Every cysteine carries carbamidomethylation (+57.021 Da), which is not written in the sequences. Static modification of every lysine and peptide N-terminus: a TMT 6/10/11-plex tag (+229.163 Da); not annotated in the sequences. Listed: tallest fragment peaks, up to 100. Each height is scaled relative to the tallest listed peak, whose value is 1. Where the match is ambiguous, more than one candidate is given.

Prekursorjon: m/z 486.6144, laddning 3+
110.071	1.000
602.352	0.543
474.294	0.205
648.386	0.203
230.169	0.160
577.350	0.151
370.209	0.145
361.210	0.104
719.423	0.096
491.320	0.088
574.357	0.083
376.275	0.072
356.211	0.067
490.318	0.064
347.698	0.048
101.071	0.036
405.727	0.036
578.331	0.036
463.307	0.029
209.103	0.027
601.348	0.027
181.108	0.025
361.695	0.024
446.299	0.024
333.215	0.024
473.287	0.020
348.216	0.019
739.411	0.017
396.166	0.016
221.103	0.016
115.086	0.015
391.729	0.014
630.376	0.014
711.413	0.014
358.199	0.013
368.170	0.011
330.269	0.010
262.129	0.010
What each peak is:
- y1+, 376.28
- y2+, 490.32
- y3+, 577.35
- y4+, 648.39
- y5+, 719.42
- b1+, 361.21
- b2+, 474.29
- b3+, 602.35
- b4+, 739.41
- b4++, 370.21
- b5++, 405.73
- y2-NH3+, 473.29
- y4-H2O+, 630.38
- b4-NH3++, 361.70
- a1+, 333.22
- a2+, 446.30
- a3+, 574.36
- a4+, 711.41
- internal HA-CO, 181.11
- internal HA, 209.10
- Imm-Q, 101.07
- Imm-H, 110.07
- intact tag, 230.17
Match: MLQHAASNK
Chance of being right: 0.99
PTMs: only the fixed ones
Precursor mass error: -0.9 ppm
Cleavages seen: 8 of 8
From protein: Ras GTPase-activating-like protein IQGAP1 (IQGAP1, P46940)
Position in protein: 1231-1239
Order taken from the database: none

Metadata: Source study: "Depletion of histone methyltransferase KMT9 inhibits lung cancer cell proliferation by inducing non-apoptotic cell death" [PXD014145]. Sample origin: Homo sapiens. Conditions of this sample: strain: A549; material: cells; time: 3 days after transfection; medium: DMEM with 10% fetal calf serum; mixed conditions: siControl and siKMT9alpha knock-down, 4 replicates each. Protein digestion was performed with trypsin. Precursors were fragmented using HCD; instrument: Q Exactive.